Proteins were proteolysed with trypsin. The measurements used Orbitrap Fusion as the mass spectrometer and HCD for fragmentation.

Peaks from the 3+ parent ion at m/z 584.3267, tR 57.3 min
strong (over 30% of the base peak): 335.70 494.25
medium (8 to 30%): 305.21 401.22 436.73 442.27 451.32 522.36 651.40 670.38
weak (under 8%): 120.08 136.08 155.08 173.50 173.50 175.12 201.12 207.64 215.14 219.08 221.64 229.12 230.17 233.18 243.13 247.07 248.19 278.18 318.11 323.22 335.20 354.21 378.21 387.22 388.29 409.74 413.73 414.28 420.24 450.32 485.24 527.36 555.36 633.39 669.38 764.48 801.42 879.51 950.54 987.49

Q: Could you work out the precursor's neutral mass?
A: The neutral mass is 1749.958 Da, from (m/z − 1.00728) × 3.

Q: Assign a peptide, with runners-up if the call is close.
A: [TMTpro]-HLDMADLEAK[TMTpro] [0.99]

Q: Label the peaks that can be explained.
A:
201.12	int. LD-CO
215.14	int. LE-CO
219.08	int. DM-CO
221.64	b1(2+)
229.12	int. LD
243.13	int. LE
247.07	int. DM
278.18	b2(2+)
305.21	tag ion
318.11	int. DMA
335.70	b3(2+)
401.22	b4(2+)
414.28	a1
436.73	b5(2+)
442.27	b1
451.32	y1
485.24	b6-H2O(2+)
494.25	b6(2+)
522.36	y2
527.36	a2
555.36	b2
633.39	y3-H2O
651.40	y3
670.38	b3
764.48	y4
801.42	b4
879.51	y5
950.54	y6
987.49	b6

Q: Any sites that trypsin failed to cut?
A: Missed sites: 0.

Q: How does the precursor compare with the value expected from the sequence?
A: A theoretical m/z of 584.3266 puts the error at +0.1 ppm.

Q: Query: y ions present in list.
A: y1, y2, y3, y4, y5 and y6.

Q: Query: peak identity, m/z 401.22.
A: The peak at m/z 401.22 is assigned to b4(2+), which represents the first 4 residues (HLDM), charge 2+.